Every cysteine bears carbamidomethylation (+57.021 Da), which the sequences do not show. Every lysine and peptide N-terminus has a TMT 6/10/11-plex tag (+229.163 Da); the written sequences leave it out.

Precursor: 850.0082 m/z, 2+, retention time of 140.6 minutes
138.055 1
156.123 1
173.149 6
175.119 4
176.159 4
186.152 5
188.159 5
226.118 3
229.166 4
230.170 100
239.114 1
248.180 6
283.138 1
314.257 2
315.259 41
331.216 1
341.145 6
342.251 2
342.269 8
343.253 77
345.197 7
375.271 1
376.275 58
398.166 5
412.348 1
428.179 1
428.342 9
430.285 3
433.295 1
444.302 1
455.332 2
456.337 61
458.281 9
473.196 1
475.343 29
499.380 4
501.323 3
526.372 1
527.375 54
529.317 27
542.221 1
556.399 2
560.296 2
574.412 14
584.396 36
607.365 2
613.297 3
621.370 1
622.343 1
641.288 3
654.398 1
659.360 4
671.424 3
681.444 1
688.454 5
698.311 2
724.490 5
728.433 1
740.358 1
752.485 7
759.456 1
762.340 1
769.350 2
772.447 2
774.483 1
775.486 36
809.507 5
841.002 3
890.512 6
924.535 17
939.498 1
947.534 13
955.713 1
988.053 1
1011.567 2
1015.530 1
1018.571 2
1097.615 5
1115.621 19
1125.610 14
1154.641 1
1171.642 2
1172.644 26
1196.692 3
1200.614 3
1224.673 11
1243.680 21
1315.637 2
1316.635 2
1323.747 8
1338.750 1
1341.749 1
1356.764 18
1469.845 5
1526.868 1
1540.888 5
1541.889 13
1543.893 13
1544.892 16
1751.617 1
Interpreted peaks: internal AGP 226.118 | cleaved tag 230.170 | internal GPAG 283.138 | a1 315.259 | internal PAGD 341.145 | b1 343.253 | y1 376.275 | internal PAGDS 428.179 | a2 428.342 | b2 456.337 | y2 475.343 | a3 499.380 | b3 527.375 | internal PAGDSN 542.221 | y3-H2O 556.399 | y3 574.412 | b4 584.396 | y11²⁺ 622.343 | y4-NH3 671.424 | b5 681.444 | y4 688.454 | a6 724.490 | b6 752.485 | y5 775.486 | b7 809.507 | precursor-H2O²⁺ 841.002 | y6 890.512 | b8 924.535 | y7 947.534 | b9 1011.567 | y8 1018.571 | y9-H2O 1097.615 | y9 1115.621 | b10 1125.610 | y10-H2O 1154.641 | y10 1172.644 | b11 1224.673 | y11 1243.680 | b12 1323.747 | y12-H2O 1338.750 | y12 1356.764
Top candidate: ILAGPAGDSNVVK 99%
Formula: C70[13C]8H133N17[15N]2O22; Calculated monoisotopic mass: 1698.0082 Da; Precursor mass error: -3.7 ppm; Share of listed intensity explained: 77%; Bond coverage: 12 of 12; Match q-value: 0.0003; Protein: von Willebrand factor (VWF, P04275)
Likely also present: DLAPPSEPSESFQEHTVDGENQIVFTHR, charge 4, m/z 849.67; its peaks: y1 175.119 | b2 458.281 | b3 529.317 | y4 560.296 | y5 659.360 | y6 772.447 | b7 939.498 | y10 1200.614 | y11 1315.637

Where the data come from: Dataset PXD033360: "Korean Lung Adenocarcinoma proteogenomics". This one is from Homo sapiens. Sample details: material: lung tissue; clinical group: never-smoker lung adenocarcinoma without EGFR or ALK alteration; extract: tryptic peptides, high-pH reversed-phase fraction, global proteome; fraction: 12. Proteins were subjected to digestion with trypsin. Data were collected with HCD fragmentation on Q Exactive.